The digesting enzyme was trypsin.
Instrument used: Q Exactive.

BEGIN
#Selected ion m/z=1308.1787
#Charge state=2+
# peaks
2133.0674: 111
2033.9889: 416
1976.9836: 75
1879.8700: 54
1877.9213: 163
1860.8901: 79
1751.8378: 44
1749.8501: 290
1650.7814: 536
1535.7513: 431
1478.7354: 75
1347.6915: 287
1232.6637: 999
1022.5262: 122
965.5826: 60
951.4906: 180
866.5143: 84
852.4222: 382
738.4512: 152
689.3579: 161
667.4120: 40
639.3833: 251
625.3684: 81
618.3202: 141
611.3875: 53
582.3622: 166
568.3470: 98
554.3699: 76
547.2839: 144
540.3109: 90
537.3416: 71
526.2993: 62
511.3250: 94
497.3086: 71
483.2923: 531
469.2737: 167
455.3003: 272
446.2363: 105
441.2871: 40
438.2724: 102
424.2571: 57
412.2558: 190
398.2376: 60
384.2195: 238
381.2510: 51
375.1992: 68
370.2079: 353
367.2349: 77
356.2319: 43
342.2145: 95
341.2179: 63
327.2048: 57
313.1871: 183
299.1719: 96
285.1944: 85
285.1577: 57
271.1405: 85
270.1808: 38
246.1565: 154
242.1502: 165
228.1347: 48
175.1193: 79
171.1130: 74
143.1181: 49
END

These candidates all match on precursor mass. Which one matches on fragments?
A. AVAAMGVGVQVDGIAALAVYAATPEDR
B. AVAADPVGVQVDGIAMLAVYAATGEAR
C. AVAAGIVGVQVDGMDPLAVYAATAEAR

Answer: C, AVAAGIVGVQVDGMDPLAVYAATAEAR.

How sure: 99%
Labelled peaks:
175.1193  y1
246.1565  y2
375.1992  y3
446.2363  y4
547.2839  y5
618.3202  y6
689.3579  y7
852.4222  y8
951.4906  y9
1022.5262  y10
1232.6637  y12
1347.6915  y13
1478.7354  y14
1535.7513  y15
1650.7814  y16
1749.8501  y17
1877.9213  y18
1976.9836  y19
2033.9889  y20
2133.0674  y21
171.1130  b2
242.1502  b3
313.1871  b4
370.2079  b5
483.2923  b6
582.3622  b7
639.3833  b8
738.4512  b9
866.5143  b10
965.5826  b11
1860.8901  y18-NH3
143.1181  a2
285.1944  a4
342.2145  a5
455.3003  a6
554.3699  a7
611.3875  a8
228.1347  int. VQ
270.1808  int. GIV
285.1577  int. GVQ
299.1719  int. VAAG
327.2048  int. VQV
341.2179  int. AGIV
381.2510  int. PLAV